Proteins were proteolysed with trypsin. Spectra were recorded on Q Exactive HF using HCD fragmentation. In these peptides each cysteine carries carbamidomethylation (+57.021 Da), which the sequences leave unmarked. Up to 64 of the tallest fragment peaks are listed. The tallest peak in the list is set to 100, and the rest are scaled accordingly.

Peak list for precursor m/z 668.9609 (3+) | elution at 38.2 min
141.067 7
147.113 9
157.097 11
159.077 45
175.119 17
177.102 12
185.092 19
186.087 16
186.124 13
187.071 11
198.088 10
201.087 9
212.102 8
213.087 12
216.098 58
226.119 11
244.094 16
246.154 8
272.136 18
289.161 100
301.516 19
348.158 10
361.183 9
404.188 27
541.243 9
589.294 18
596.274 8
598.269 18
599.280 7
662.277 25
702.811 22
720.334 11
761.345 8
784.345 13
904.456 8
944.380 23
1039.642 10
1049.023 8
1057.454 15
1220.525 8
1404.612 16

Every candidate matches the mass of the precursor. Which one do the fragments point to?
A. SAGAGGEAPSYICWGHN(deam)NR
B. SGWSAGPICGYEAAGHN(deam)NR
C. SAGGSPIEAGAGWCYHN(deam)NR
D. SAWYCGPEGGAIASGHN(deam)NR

SAGAGGEAPSYICWGHN(deam)NR, listed as A. Matches (b and y ions) = 13 for A, 5 for B, 6 for C and 6 for D.

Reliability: high, 95%
Annotation:
* 175.119 = y_1
* 289.161 = y_2
* 404.188 = y_3
* 541.243 = y_4
* 598.269 = y_5
* 784.345 = y_6
* 944.380 = y_7
* 1057.454 = y_8
* 1220.525 = y_9
* 1404.612 = y_11
* 702.811 = y_11++
* 159.077 = b_2
* 216.098 = b_3
* 272.136 = y_2-NH3
* 141.067 = b_2-H2O
* 198.088 = b_3-H2O
* 157.097 = internal PS-CO
* 185.092 = internal PS
* 186.087 = internal GAG
* 187.071 = internal GE
* 201.087 = internal EA
* 244.094 = internal GGE
* 348.158 = internal PSY